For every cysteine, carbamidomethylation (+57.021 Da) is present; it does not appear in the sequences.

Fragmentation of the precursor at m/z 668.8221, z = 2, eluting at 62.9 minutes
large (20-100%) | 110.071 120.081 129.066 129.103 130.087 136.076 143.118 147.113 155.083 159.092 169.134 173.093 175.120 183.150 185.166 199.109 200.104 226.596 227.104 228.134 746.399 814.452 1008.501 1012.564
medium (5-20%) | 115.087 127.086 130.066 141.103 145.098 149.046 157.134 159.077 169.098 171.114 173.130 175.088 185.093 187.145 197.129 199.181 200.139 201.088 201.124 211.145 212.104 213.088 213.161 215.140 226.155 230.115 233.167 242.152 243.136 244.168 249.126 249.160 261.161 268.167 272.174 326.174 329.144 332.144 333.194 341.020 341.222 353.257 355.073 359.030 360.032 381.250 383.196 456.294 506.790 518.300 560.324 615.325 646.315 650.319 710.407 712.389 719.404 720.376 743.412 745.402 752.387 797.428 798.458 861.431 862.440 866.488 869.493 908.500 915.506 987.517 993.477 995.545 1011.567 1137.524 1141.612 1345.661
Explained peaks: imm F (120.081); y1-18 (129.103); imm W (159.092); y1 (147.113); y7 (1008.501); b2 (129.066); b3 (200.104); y5 (746.399); y1-17 (130.087); y2 (333.194); y6 M+1 (862.440); y6 (861.431); y4 (560.324); y8 (1137.524); b4 (329.144)
Likeliest peptide: GAAEFDWNIWK
Conf.: almost certain
Modifications: none | Elemental formula: C64H85N15O17 | Error: +3.6 ppm | Explained intensity: 24% | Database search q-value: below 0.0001 | Precursor neutral mass: 1335.630 Da | Order not fixed by the main ion series: G1-A2, N8-I9

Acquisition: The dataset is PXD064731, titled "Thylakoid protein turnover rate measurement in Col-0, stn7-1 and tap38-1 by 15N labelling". The sample is from Arabidopsis thaliana. Sample conditions: strain: Col-0; genotype: wild type; treatment: 15N metabolic labelling. Proteolysis was carried out with trypsin. Setup: Orbitrap Exploris 240, HCD.